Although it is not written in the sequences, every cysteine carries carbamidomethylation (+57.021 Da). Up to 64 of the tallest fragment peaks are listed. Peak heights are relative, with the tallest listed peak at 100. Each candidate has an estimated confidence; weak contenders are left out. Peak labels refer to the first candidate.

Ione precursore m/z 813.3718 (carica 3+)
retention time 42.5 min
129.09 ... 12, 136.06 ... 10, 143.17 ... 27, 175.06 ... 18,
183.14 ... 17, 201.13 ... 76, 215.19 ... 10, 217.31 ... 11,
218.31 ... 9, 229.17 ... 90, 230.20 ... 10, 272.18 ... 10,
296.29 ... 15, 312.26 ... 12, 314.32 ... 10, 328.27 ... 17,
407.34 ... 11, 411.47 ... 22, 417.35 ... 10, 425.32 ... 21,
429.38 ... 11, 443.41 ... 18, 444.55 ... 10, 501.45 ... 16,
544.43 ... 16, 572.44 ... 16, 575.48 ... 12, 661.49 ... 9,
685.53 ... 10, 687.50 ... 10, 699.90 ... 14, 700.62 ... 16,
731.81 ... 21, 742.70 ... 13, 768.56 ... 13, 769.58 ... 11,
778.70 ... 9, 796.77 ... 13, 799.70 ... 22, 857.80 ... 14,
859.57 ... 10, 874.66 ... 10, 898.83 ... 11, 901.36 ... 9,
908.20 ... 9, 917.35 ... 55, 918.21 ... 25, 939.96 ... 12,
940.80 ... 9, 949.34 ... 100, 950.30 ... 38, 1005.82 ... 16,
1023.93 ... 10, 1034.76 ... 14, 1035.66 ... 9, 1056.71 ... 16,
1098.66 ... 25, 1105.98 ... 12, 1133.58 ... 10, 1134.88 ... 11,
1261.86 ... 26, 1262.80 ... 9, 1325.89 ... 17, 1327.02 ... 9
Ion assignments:
- 175.06: y1 +R
- 768.56: y6
- 1098.66: y9 +CGL
- 949.34: y17(2+)
- 1005.82: y18(2+) +L
- 1105.98: y20(2+) +VT
- 229.17: b2 +VE
- 328.27: b3 +V
- 429.38: b4 +T
- 201.13: a2
- 136.06: immonium Y
ID: VEVTLPSSYHGAVCGLCGNM(+15.99)DR (90%)
Elemental formula: C100H160N30O35S3
Monoisotopic mass: 2437.0825 Da
Matched intensity: 33%
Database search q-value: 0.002
Observed mass: 2437.094 Da

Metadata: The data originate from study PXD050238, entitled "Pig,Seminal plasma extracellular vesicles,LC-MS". Sampled organism(s): Sus scrofa domesticus. Sample details: strain: Yorkshire; material: seminal plasma extracellular vesicles; extract: ultracentrifugation-isolated vesicles, urea lysis, FASP trypsin digest. Proteins were cut into peptides with trypsin. Instrument: Orbitrap Fusion (fragmentation by HCD). MS2 resolution: low (0.5 m/z tolerance).